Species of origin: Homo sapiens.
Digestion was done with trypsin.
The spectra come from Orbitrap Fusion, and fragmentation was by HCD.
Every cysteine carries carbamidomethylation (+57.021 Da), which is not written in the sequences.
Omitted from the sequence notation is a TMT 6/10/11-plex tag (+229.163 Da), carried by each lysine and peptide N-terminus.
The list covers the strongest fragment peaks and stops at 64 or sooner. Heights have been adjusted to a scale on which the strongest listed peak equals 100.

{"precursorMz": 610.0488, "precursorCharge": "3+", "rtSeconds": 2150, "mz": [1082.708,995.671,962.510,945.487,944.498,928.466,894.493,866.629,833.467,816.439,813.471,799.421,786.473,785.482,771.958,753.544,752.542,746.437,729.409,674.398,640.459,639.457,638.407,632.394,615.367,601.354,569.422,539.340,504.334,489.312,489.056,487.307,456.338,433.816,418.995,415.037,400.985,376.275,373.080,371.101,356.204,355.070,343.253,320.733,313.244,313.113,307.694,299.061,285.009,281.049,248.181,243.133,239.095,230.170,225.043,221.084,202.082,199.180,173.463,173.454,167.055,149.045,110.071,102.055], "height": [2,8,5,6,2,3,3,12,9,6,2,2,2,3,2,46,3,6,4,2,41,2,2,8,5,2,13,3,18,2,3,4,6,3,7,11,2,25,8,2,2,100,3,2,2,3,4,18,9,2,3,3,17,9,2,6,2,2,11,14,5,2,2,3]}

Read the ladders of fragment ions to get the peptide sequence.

Precursor m/z = 610.0488, charge = 3+, neutral mass = 1827.125 Da.

Starting from water plus a proton (19.018), the y series reads from the C-terminus:
y1 376.275: +357.257 = K(+229.16)
y2 504.334: +128.059 = Q
y3 632.394: +128.060 = Q
y4 746.437: +114.043 = N
y5 833.467: +87.030 = S
y6 962.510: +129.043 = E
Remaining mass between the last y ion and MH+: 865.62 = unidentified residues

b series, read from the N-terminus, starting from a proton (1.007):
b1 343.253: +342.246 = L/I with the terminal +229.16
b2 456.338: +113.085 = L/I
b3 569.422: +113.084 = L/I
b4 640.459: +71.037 = A
b5 753.544: +113.085 = L/I
b6 866.629: +113.085 = L/I
b7 995.671: +129.042 = E
b8 1082.708: +87.037 = S

Result: LLIALLESNQQK, 1827.124 Da (calculated). The masses do not tell L from I, so that choice is not read from the ladders.

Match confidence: 99%
Fragment assignments:
| m/z | ion |
|---|---|
| 102.055 | imm E |
| 202.082 | int(SN) |
| 230.170 | cleaved tag |
| 243.133 | int(LE) |
| 343.253 | b1 |
| 376.275 | y1 |
| 456.338 | b2 |
| 487.307 | y2-NH3 |
| 504.334 | y2 |
| 569.422 | b3 |
| 615.367 | y3-NH3 |
| 632.394 | y3 |
| 640.459 | b4 |
| 729.409 | y4-NH3 |
| 746.437 | y4 |
| 753.544 | b5 |
| 816.439 | y5-NH3 |
| 833.467 | y5 |
| 866.629 | b6 |
| 944.498 | y6-H2O |
| 945.487 | y6-NH3 |
| 962.510 | y6 |
| 995.671 | b7 |
| 1082.708 | b8 |